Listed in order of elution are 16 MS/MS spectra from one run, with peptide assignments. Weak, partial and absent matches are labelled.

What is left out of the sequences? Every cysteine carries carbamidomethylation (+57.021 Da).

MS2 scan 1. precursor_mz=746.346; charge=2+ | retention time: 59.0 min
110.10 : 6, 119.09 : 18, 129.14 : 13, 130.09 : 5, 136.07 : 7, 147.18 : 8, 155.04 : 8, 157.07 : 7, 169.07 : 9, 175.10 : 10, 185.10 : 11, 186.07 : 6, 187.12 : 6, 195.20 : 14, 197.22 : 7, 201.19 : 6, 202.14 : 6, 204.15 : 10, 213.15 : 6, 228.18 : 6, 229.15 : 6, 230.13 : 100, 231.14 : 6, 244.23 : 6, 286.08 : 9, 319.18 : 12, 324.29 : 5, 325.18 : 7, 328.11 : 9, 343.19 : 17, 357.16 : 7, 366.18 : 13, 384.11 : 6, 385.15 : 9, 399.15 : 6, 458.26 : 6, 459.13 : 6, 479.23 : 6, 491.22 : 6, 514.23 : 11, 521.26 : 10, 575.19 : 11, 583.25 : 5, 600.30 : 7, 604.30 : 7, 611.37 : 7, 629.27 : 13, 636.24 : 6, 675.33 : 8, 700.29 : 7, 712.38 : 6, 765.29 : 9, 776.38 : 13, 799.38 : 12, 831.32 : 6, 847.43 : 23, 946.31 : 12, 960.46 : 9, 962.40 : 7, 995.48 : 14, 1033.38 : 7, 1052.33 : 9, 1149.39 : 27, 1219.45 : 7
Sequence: TQLPGMVEDAMN[Deamidated]GK
Confidence in the match: very strong, 99%
Matched intensity: 45%
Marked peaks:
147.18: y1+
204.15: y2+
319.18: y3+
521.26: y5+
636.24: y6+
765.29: y7+
995.48: y9+
1052.33: y10+
1149.39: y11+
575.19: y11++
230.13: b2+
343.19: b3+
129.14: y1-H2O+
847.43: y8-NH3+
213.15: b2-NH3+
325.18: b3-H2O+
479.23: b5-H2O+
611.37: b6-NH3+
600.30: a6+

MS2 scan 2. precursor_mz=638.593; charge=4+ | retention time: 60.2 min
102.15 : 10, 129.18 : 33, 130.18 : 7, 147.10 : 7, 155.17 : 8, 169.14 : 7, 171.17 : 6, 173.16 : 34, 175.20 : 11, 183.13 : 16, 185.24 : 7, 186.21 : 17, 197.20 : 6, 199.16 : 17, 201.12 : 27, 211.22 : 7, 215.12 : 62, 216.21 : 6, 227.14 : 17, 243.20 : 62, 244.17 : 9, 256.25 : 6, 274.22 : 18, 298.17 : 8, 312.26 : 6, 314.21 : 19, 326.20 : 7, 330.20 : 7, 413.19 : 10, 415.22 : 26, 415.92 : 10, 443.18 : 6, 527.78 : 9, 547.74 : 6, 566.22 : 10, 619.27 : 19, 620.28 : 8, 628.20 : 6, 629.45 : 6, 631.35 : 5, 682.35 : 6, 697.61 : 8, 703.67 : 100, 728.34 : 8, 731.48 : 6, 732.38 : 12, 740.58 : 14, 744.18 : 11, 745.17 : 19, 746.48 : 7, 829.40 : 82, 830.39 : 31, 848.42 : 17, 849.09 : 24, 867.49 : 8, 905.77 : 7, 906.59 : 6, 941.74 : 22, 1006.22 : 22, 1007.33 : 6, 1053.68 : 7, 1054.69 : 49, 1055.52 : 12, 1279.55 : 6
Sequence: LEAEPEADLRPTLTGKPLSEEVR via the M+1 peak
Confidence in the match: very strong, 99%
Matched intensity: 56%
Marked peaks:
175.20: y1+
274.22: y2+
619.27: y5+
732.38: y6+
829.40: y7+
848.42: y15++
566.22: y15+++
941.74: y17++
628.20: y17+++
1006.22: y18++
1054.69: y19++
703.67: y19+++
746.48: y20+++
243.20: b2+
314.21: b3+
443.18: b4+
256.25: y2-H2O+
215.12: a2+
415.22: a4+ or y7++
620.28: y5+ isotope
830.39: y7+ isotope

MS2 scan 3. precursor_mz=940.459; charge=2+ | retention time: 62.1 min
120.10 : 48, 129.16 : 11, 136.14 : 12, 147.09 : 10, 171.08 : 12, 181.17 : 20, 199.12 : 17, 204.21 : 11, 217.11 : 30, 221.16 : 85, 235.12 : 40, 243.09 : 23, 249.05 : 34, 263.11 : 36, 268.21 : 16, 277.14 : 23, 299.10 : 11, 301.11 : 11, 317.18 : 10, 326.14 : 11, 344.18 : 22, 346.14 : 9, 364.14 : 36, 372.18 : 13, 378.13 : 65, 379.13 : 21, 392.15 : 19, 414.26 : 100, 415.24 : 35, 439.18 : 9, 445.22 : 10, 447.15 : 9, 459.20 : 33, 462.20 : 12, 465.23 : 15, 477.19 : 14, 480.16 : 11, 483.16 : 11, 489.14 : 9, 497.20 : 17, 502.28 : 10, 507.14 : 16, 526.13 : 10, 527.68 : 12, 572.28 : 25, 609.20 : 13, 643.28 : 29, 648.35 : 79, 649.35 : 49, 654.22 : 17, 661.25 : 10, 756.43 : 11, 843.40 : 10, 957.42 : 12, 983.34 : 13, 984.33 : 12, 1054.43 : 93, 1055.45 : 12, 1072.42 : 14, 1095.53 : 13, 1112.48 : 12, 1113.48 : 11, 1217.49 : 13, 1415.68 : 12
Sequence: unassigned

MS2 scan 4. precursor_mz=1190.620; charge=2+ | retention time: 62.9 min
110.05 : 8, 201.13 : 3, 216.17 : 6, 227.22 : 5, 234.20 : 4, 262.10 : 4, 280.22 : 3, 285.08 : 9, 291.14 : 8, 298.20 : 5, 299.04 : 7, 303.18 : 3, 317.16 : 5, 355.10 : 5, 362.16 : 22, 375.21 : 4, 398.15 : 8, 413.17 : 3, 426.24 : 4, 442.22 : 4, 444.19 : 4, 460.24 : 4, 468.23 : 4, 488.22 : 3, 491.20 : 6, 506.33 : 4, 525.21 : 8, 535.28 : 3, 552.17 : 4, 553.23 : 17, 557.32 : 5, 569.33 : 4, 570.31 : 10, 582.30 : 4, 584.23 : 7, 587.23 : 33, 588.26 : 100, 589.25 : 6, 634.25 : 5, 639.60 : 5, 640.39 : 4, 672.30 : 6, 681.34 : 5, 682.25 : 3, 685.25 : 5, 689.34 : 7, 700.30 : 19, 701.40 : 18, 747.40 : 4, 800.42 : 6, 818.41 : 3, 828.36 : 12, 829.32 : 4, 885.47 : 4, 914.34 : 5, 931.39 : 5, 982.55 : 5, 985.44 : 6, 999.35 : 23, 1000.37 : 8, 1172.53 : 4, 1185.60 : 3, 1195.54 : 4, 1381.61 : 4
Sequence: SQTVHFQGNPVTVANVIPQ[Deamidated]AGSK
Confidence in the match: very strong, 98%
Matched intensity: 62%
Marked peaks:
234.20: y2+
291.14: y3+
362.16: y4+
491.20: y5+
588.26: y6+
701.40: y7+
985.44: y10+
1185.60: y12+
317.16: b3+
553.23: b5+
700.30: b6+
828.36: b7+
885.47: b8+
999.35: b9+
1195.54: b11+
570.31: y6-H2O+
299.04: b3-H2O+
398.15: b4-H2O+
535.28: b5-H2O+
982.55: b9-NH3+
525.21: a5+
672.30: a6+
110.05: imm. H
589.25: y6+ isotope
829.32: b7+ isotope
1000.37: b9+ isotope

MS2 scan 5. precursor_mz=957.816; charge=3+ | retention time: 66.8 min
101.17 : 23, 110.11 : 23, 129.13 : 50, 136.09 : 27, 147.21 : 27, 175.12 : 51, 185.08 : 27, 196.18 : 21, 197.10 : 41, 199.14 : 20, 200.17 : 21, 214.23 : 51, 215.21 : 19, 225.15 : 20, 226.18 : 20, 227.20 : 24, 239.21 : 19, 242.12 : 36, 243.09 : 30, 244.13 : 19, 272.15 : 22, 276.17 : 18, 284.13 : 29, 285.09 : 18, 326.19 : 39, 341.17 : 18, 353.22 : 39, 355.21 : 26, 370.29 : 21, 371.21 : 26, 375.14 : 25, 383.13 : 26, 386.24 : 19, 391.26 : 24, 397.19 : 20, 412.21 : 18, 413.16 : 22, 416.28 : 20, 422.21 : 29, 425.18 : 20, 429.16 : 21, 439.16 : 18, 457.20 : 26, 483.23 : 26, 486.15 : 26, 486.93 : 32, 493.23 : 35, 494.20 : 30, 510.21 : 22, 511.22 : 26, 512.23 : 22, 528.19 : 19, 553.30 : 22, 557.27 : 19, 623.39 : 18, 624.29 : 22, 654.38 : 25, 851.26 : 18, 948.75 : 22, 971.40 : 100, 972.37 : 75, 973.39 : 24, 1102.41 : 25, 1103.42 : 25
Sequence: QLQSALVETAQANQDAVMPGYTHLQR via the M+2 peak
Confidence in the match: strong, 85%
Matched intensity: 40%
Marked peaks:
175.12: y1+
416.28: y3+
553.30: y4+
654.38: y5+
971.40: y8+
1102.41: y9+
242.12: b2+
370.29: b3+
457.20: b4+
528.19: b5+
225.15: b2-NH3+
353.22: b3-NH3+
439.16: b4-H2O+
510.21: b5-H2O+
511.22: b5-NH3+
623.39: b6-H2O+
624.29: b6-NH3+
214.23: a2+
851.26: y15++ or b8-H2O+
110.11: imm. H
136.09: imm. Y
972.37: y8+ isotope

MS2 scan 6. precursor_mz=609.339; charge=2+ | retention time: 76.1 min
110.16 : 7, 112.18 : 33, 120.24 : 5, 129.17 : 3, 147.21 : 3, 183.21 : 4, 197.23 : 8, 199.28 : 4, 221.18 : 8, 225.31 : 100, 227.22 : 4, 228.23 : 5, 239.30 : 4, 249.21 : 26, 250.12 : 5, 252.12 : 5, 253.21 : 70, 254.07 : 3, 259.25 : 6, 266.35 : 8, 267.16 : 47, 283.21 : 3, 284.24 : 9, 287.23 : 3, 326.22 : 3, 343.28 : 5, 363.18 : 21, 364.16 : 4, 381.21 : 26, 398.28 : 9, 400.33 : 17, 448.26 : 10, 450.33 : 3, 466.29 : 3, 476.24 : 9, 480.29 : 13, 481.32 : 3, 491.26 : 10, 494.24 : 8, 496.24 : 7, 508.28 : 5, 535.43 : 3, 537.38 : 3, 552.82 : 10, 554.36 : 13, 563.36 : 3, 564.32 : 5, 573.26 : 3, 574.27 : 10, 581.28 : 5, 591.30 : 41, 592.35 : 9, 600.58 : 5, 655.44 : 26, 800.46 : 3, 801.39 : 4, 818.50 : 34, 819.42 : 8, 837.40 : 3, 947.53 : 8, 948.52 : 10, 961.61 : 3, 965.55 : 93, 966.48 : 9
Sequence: [Delta:H(2)C(2)]-ILFYTGVNHK
Confidence in the match: moderate, 75%
Marked peaks:
147.21: y1+
284.24: y2+
398.28: y3+
554.36: y5+
655.44: y6+
818.50: y7+
965.55: y8+
253.21: b2+
400.33: b3+
563.36: b4+
129.17: y1-H2O+
267.16: y2-NH3+
381.21: y3-NH3+
480.29: y4-NH3+
537.38: y5-NH3+
800.46: y7-H2O+
801.39: y7-NH3+
947.53: y8-H2O+
948.52: y8-NH3+
112.18: a1+
225.31: a2+
535.43: a4+
600.58: precursor-H2O++
110.16: imm. H
120.24: imm. F
481.32: y4-NH3+ isotope
819.42: y7+ isotope
966.48: y8+ isotope

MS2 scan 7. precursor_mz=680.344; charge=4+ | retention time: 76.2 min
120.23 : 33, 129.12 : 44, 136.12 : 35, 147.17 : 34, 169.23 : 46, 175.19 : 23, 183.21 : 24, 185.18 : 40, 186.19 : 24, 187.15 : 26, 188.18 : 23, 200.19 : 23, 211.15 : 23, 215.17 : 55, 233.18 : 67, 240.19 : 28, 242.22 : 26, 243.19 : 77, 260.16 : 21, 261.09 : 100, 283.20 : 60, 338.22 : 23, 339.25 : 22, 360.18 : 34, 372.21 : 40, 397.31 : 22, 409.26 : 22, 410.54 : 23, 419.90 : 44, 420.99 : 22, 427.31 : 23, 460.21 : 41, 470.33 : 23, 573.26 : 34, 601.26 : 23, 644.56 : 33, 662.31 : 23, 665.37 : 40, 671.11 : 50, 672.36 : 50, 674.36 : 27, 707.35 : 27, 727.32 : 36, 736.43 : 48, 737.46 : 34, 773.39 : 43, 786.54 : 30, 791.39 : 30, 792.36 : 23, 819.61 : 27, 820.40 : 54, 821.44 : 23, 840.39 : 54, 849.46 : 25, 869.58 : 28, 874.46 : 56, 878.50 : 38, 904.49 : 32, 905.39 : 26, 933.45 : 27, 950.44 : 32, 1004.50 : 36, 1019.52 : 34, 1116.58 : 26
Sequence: FHANEAGIVAQAGYPAAVTIATNM[Oxidation]AGR via the M+1 peak
Confidence in the match: strong, 90%
Matched intensity: 18%
Marked peaks:
175.19: y1+
665.37: y6+
736.43: y7+
849.46: y8+
950.44: y9+
727.32: b7+
840.39: b8+
933.45: y9-NH3+
338.22: b3-H2O+
470.33: b4+ or b9++
120.23: imm. F
136.12: imm. Y

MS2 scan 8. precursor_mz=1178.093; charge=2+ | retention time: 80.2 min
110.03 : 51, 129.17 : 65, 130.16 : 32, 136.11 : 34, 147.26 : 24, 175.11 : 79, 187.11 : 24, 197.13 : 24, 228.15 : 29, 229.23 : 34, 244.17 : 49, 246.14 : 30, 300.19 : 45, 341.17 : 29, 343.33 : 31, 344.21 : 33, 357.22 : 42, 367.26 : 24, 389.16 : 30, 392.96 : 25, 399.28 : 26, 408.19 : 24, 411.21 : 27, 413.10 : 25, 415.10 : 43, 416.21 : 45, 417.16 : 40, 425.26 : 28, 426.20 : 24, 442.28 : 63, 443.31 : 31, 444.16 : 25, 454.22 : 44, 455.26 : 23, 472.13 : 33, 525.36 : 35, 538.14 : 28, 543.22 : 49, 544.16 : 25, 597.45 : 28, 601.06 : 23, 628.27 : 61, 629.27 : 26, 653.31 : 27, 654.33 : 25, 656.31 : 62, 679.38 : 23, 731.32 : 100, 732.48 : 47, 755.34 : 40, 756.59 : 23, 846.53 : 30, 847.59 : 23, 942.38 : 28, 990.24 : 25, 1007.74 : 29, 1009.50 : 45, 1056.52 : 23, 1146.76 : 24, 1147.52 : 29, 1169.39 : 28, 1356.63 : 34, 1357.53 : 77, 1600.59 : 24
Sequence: KDLDAIVNEPLHYDWEQLR via the M+1 peak
Confidence in the match: weak, 50%
Close rivals: KDLDAIVN[Deamidated]EPLHYDWEQLR (weak, 40%); KDLDAIVNEPLHYDWEQ[Deamidated]LR (very weak, 5%)
Marked peaks (first sequence):
175.11: y1+
416.21: y3+
731.32: y5+
846.53: y6+
1009.50: y7+
1356.63: y10+
1056.52: y17++
244.17: b2+
357.22: b3+
472.13: b4+
543.22: b5+
656.31: b6+
755.34: b7+
399.28: y3-NH3+
454.22: b4-H2O+
628.27: a6+
110.03: imm. H
136.11: imm. Y
732.48: y5+ isotope

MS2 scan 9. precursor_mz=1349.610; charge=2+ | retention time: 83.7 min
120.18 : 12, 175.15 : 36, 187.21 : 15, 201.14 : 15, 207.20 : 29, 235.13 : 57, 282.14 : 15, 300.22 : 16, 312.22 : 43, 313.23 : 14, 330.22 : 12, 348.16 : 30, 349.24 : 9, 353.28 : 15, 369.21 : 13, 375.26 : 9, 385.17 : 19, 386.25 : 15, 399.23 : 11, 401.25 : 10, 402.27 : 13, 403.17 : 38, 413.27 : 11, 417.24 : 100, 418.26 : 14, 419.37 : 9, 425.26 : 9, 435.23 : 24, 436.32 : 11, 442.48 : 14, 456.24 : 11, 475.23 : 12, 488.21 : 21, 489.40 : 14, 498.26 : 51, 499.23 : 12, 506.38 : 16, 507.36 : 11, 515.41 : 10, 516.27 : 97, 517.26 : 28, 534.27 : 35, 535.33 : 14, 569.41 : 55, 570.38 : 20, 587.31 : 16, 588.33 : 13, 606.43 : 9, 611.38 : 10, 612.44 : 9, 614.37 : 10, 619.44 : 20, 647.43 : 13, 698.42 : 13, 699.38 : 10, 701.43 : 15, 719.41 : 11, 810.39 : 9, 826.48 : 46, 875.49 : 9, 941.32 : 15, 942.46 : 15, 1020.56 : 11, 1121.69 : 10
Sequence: SFISVIAGGFGTDGSSTGDDQEAGEHR via the M+1 peak
Confidence in the match: strong, 90%
Matched intensity: 60%
Marked peaks:
175.15: y1+
312.22: y2+
498.26: y4+
569.41: y5+
698.42: y6+
826.48: y7+
941.32: y8+
235.13: b2+
348.16: b3+
435.23: b4+
534.27: b5+
647.43: b6+
330.22: b3-H2O+
417.24: b4-H2O+
516.27: b5-H2O+
207.20: a2+
506.38: a5+
619.44: a6+
120.18: imm. F
418.26: b4-H2O+ isotope
499.23: y4+ isotope
517.26: b5-H2O+ isotope
535.33: b5+ isotope
570.38: y5+ isotope

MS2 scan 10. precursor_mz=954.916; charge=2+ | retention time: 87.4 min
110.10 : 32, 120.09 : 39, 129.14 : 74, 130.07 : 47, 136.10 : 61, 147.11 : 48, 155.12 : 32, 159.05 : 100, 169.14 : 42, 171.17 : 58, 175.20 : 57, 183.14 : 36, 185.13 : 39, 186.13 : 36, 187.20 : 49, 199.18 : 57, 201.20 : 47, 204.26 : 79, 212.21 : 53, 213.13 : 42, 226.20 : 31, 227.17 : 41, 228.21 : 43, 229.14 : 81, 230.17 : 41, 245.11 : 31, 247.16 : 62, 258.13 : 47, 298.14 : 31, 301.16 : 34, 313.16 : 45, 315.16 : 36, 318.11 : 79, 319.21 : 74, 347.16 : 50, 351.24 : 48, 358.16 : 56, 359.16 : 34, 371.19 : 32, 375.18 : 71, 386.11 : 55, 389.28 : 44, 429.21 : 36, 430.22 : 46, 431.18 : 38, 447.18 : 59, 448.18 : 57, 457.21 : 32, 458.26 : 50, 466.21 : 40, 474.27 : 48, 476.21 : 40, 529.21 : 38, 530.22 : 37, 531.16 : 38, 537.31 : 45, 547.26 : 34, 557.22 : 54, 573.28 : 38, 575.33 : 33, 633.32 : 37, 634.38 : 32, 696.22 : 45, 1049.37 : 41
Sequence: IDEWMM[Oxidation]NYLTEFDGK via the M+1 peak
Confidence in the match: moderate, 65%
Close rivals: IDEWM[Oxidation]MNYLTEFDGK via the M+1 peak (very weak, 35%)
Marked peaks (first sequence):
147.11: y1+
204.26: y2+
319.21: y3+
466.21: y4+
696.22: y6+
229.14: b2+
358.16: b3+
129.14: y1-H2O+
201.20: a2+
120.09: imm. F
136.10: imm. Y
159.05: imm. W

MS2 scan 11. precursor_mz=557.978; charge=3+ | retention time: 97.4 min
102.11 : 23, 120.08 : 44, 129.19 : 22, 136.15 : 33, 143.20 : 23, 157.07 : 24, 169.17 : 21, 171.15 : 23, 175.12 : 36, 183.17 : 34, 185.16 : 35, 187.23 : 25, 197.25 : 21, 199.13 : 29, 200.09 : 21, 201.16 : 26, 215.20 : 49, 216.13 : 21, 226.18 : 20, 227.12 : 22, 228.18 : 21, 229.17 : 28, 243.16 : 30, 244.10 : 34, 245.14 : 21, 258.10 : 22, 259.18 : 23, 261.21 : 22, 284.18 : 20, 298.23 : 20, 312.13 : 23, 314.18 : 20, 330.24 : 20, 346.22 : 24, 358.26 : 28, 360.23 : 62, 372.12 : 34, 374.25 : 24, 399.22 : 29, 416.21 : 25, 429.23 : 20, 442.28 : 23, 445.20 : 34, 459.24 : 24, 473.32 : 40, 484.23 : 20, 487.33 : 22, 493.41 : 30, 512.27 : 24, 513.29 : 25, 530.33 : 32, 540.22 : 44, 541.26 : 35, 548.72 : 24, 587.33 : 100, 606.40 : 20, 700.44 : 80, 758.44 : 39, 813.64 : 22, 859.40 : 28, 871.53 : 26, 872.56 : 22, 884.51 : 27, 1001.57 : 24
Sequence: VADW[Trp->Kynurenin]QIAAILNIGQR
Confidence in the match: strong, 85%
Matched intensity: 25%
Marked peaks:
175.12: y1+
360.23: y3+
473.32: y4+
587.33: y5+
700.44: y6+
813.64: y7+
884.51: y8+
171.15: b2+
859.40: b8+
157.07: y1-H2O+
258.10: a3+

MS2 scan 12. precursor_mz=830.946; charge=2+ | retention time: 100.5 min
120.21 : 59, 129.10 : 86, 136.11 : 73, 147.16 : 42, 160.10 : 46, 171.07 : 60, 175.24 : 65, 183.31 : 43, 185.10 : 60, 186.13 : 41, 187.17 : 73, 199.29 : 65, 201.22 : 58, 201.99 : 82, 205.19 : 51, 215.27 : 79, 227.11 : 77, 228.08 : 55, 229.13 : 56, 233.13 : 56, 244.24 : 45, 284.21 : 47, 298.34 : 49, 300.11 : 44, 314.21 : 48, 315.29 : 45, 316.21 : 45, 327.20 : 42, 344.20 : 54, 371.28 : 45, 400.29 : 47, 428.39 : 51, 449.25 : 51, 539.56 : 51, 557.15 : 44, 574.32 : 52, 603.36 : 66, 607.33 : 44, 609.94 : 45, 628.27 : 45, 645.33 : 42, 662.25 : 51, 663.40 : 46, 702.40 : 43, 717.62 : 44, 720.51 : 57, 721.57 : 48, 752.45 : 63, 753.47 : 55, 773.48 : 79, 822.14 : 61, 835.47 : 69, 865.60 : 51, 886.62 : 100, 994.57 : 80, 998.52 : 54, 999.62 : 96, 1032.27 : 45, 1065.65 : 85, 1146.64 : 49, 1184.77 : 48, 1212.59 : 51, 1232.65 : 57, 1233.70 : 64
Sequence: KGELSFYDIFTLAR via the M+1 peak
Confidence in the match: very strong, 99%
Matched intensity: 16%
Marked peaks:
175.24: y1+
607.33: y5+
720.51: y6+
835.47: y7+
998.52: y8+
1232.65: y10+
428.39: b4+
662.25: b6+
120.21: imm. F
136.11: imm. Y

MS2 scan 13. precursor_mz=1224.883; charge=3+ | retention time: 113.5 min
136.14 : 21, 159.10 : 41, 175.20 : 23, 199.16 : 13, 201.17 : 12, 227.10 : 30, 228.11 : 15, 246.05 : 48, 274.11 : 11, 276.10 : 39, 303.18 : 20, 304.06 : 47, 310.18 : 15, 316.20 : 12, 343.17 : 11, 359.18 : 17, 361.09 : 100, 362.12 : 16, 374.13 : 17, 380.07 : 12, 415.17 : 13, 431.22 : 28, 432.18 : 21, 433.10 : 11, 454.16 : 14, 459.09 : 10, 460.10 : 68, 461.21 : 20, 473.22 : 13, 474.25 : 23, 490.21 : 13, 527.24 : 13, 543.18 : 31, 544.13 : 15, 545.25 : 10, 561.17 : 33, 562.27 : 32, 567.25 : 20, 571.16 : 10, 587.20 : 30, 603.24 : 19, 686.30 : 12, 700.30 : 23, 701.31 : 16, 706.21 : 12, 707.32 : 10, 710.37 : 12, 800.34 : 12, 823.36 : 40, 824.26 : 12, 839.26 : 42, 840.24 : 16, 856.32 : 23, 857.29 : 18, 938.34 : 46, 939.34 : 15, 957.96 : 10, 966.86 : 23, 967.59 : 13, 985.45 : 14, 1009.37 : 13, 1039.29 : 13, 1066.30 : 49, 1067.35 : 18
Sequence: [Delta:H(2)C(2)]-NYGVTYDVTSWTDVLPEFGGDTYGADNFMQQR
Confidence in the match: weak, 40%
Marked peaks:
175.20: y1+
303.18: y2+
431.22: y3+
823.36: y6+
1009.37: y8+
1066.30: y9+
966.86: y17++
304.06: b2+
361.09: b3+
460.10: b4+
561.17: b5+
839.26: b7+
543.18: b5-H2O+
276.10: a2+
938.34: y7+ or b8+
136.14: imm. Y
159.10: imm. W
362.12: b3+ isotope
461.21: b4+ isotope
824.26: y6+ isotope
840.24: b7+ isotope
1067.35: y9+ isotope

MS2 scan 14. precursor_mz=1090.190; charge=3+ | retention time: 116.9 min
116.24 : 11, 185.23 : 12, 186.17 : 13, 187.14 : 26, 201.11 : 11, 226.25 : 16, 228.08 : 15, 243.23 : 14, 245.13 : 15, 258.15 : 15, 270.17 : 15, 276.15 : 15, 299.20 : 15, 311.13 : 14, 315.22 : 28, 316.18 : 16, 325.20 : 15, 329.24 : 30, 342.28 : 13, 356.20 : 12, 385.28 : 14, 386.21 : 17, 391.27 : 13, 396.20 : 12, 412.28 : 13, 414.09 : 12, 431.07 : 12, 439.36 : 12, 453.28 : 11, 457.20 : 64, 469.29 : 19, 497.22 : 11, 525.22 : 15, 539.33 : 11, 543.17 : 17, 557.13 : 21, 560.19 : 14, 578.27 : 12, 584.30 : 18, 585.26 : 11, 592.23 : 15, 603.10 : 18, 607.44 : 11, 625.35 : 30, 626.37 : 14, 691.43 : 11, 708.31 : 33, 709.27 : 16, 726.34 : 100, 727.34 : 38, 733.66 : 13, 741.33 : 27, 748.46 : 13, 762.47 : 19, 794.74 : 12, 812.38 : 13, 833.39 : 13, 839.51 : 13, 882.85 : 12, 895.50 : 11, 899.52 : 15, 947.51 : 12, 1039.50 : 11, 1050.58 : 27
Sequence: AAGEQPATPQVTAEDASASLAELLNAGLGGSDNE[Methyl]
Confidence in the match: very weak, 35%
Marked peaks:
276.15: y2+
391.27: y3+
592.23: y6+
762.47: y8+
833.39: y9+
947.51: y10+
329.24: b4+
457.20: b5+
625.35: b7+
726.34: b8+
1050.58: b11+
258.15: y2-H2O+
708.31: b8-H2O+
1039.50: b22-H2O++
626.37: b7+ isotope
709.27: b8-H2O+ isotope
727.34: b8+ isotope

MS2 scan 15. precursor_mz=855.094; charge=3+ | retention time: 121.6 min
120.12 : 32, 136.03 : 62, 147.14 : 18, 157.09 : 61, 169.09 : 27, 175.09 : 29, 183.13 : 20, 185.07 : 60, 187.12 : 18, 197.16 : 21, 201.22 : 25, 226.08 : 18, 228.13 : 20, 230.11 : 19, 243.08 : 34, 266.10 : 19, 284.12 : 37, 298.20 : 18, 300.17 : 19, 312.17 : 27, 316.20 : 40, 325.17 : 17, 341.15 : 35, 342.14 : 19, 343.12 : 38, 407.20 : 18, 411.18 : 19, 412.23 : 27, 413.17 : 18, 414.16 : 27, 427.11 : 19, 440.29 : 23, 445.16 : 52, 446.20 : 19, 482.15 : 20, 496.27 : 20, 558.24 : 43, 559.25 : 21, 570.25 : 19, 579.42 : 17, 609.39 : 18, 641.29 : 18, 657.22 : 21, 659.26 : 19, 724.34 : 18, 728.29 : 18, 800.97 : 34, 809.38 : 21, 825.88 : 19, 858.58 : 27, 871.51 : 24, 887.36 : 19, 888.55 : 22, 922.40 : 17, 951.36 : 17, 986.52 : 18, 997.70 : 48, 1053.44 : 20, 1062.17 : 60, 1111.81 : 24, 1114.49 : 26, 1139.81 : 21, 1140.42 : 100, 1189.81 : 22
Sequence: SPVGVEYDDTERLDDLVSAVNIR via the M+1 peak
Confidence in the match: weak, 60%
Marked peaks:
175.09: y1+
871.51: y8+
986.52: y9+
800.97: y14++
858.58: y15++
997.70: y17++
1062.17: y18++
1111.81: y19++
1140.42: y20++
1189.81: y21++
825.88: y22+++
185.07: b2+
284.12: b3+
341.15: b4+
440.29: b5+
266.10: b3-H2O+
412.23: a5+
157.09: a2+ or y1-H2O+
136.03: imm. Y

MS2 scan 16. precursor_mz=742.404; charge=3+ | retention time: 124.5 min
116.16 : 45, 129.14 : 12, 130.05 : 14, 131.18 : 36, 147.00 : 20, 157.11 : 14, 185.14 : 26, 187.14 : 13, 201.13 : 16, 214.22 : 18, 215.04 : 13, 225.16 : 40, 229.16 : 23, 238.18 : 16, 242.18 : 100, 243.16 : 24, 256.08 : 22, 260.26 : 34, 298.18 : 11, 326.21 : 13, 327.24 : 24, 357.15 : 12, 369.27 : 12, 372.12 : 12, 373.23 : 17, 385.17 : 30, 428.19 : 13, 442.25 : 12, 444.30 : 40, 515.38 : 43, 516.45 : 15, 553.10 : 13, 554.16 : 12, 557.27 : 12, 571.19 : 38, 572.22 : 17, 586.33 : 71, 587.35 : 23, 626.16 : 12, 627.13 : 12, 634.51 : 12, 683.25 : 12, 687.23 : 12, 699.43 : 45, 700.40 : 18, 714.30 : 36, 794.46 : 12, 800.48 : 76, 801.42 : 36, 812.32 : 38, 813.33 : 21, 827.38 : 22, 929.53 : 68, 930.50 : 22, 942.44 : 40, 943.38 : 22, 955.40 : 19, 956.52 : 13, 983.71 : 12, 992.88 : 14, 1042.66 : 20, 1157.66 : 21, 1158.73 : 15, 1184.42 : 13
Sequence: IQPSAEGEE[Methyl]LDLETLAAALLK
Confidence in the match: moderate, 65%
Close rivals: IQPSAEGE[Methyl]ELDLETLAAALLK (very weak, 20%)
Marked peaks (first sequence):
147.00: y1+
260.26: y2+
373.23: y3+
187.14: y3++
444.30: y4+
515.38: y5+
586.33: y6+
699.43: y7+
800.48: y8+
929.53: y9+
1042.66: y10+
1157.66: y11+
626.16: b6+
683.25: b7+
812.32: b8+
955.40: b9+
130.05: y1-NH3+
242.18: b2+ or y2-H2O+
983.71: b19++ or y19-H2O++
516.45: y5+ isotope
587.35: y6+ isotope
700.40: y7+ isotope
801.42: y8+ isotope
813.33: b8+ isotope
930.50: y9+ isotope
956.52: b9+ isotope
1158.73: y11+ isotope

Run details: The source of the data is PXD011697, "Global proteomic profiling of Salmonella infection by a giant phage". Organism(s): Salmonella phage SPN3US. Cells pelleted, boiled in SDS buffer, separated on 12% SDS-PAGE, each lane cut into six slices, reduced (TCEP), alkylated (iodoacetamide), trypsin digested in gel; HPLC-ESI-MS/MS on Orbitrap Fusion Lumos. Sample conditions: material: cells; medium: M9CA medium with glucose. Proteins were subjected to digestion with trypsin. For these measurements the instrument was Orbitrap Fusion Lumos. MS2 resolution: low (0.5 m/z tolerance).